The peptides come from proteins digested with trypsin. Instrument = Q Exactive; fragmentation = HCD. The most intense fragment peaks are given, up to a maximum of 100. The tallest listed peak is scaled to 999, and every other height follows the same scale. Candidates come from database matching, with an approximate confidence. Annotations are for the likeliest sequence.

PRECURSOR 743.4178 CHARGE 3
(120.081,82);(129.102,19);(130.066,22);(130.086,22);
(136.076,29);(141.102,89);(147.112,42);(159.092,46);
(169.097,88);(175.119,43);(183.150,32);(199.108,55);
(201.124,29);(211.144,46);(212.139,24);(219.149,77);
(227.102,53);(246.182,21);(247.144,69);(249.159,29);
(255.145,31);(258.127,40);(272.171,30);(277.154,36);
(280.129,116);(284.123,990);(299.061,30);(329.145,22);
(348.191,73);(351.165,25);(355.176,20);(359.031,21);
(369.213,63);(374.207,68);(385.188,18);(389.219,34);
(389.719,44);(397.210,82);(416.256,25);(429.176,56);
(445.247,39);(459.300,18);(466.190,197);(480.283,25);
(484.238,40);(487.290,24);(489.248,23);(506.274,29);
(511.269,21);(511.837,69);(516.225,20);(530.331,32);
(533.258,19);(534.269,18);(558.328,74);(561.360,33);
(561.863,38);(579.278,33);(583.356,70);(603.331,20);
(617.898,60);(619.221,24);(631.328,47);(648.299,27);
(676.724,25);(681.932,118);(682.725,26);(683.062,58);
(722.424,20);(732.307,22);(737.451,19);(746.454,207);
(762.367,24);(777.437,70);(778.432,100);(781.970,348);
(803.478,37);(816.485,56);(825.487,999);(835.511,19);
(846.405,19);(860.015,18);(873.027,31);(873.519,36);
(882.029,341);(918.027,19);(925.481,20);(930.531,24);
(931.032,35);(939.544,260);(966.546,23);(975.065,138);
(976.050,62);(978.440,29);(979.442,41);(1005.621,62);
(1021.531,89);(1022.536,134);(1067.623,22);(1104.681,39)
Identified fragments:
y1 +R: 175.119
y2 +P: 272.171
y5 +PLT: 583.356
y10^2: 561.360
y11^2 +L: 617.898
y12^2 +Q: 681.932
y13^2 +E: 746.454
y14^2 +A: 781.970
y15^2 +S: 825.487
y16^2 +L: 882.029
y17^2 +D: 939.544
y18^2 +A: 975.065
y19^3 +P: 682.725
b3 +(-17.03)-QAP: 280.129
b4 +A: 351.165
b5 +D: 466.190
b6 +L: 579.278
y2-NH3: 255.145
y6-NH3: 722.424
y7-NH3: 835.511
y9-NH3: 1005.621
y10-NH3: 1104.681
y13-H2O^2: 737.451
y15-H2O^2: 816.485
y16-H2O^2: 873.027
y16-NH3^2: 873.519
y17-H2O^2: 930.531
y17-NH3^2: 931.032
y18-NH3^2: 966.546
b7-H2O: 648.299
AP-CO internal: 141.102
AP internal: 169.097
PL-CO internal: 183.150
TP internal: 199.108
LS internal: 201.124
PL internal: 211.144
PAD internal: 284.123
AEQ internal: 329.145
PADL internal: 397.210
PADLS internal: 484.238
y10^2+i: 561.863
y19^3+i: 683.062
Best match: (-17.03)-QAPADLSAEQLVGLLRPLTPR
Confidence: very high
Bonds covered: 13 of 20
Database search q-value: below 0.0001
Order not shown by the fragments: Q1-A2, V12-R16, P17-T19